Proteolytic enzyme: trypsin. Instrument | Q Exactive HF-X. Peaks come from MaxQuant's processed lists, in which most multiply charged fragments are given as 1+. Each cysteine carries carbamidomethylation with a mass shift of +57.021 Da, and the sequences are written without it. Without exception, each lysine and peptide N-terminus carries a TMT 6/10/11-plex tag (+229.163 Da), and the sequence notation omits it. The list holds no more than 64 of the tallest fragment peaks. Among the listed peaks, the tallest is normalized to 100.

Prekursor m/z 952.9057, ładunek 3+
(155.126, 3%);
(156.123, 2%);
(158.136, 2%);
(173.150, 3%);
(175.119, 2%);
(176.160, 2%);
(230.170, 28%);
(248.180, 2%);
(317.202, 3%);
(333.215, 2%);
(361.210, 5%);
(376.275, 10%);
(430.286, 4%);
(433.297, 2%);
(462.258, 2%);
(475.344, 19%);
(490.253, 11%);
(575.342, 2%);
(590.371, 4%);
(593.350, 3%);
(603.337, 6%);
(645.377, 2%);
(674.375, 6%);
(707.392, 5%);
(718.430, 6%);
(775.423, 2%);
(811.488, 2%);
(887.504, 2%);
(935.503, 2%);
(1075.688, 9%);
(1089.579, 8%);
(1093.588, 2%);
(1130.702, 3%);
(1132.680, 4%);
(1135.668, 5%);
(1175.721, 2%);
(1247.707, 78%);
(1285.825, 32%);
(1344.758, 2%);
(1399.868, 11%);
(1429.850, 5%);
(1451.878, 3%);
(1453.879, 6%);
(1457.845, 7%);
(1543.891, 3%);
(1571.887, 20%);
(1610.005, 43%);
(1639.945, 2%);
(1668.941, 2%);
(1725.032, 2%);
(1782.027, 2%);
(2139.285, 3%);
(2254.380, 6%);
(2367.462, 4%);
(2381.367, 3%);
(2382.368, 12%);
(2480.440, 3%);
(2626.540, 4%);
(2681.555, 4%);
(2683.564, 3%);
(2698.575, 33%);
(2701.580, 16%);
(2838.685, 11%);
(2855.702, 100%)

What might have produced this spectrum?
{"MEIATKDPLNPIKQDVK": "high, 99%"}

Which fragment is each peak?
376.275 is y1, 475.344 is y2, 590.371 is y3, 718.430 is y4, 1075.688 is y5, 1285.825 is y7, 1399.868 is y8, 1610.005 is y10, 1725.032 is y11, 2254.380 is y14, 2367.462 is y15, 361.210 is b1, 490.253 is b2, 603.337 is b3, 674.375 is b4, 775.423 is b5, 1132.680 is b6, 1247.707 is b7, 1344.758 is b8, 1457.845 is b9, 1571.887 is b10, 1668.941 is b11, 1782.027 is b12, 2139.285 is b13, 2382.368 is b15, 1175.721 is y15-17^2, 333.215 is a1, 462.258 is a2, 575.342 is a3, 1429.850 is a9, 1543.891 is a10, 645.377 is internal-ATKD, 811.488 is internal-PIKQD, 230.170 is intact tag

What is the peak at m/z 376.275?
It is y1 at m/z 376.275: the last residue (K), charge 1+.

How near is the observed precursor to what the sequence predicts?
theoretical_mz=952.9061; error=-0.5 ppm.

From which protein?
Inorganic pyrophosphatase (PPA1, Q15181), residues 58 to 74.